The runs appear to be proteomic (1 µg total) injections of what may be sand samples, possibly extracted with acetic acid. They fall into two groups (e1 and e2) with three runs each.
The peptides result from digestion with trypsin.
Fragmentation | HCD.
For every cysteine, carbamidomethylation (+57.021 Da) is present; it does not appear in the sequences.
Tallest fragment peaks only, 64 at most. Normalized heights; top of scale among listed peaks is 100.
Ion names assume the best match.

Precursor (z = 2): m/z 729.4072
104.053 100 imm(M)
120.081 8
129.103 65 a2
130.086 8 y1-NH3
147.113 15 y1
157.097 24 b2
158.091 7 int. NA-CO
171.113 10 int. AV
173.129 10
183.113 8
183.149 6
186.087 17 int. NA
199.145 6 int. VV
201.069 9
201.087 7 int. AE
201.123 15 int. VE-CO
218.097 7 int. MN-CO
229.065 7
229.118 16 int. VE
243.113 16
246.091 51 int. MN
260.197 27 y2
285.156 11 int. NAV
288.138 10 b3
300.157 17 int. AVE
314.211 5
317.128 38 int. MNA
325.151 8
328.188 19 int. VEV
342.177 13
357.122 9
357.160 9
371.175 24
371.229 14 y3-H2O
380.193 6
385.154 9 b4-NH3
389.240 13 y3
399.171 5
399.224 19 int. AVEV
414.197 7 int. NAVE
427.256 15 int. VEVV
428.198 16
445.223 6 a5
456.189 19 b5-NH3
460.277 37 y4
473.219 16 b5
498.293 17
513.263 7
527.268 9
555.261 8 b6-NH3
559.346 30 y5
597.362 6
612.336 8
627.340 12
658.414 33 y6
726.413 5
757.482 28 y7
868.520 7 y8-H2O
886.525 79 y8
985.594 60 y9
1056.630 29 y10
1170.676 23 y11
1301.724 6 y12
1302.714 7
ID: GVMNAVEVVVAELK
Assignment confidence: very strong
Modified residues: none; Calculated monoisotopic mass: 1456.7960 Da; Error: +2.7 ppm; Intensity explained: 80%; Bond coverage: 12 of 13; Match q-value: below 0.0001; Stretches of unproven order: G1-V2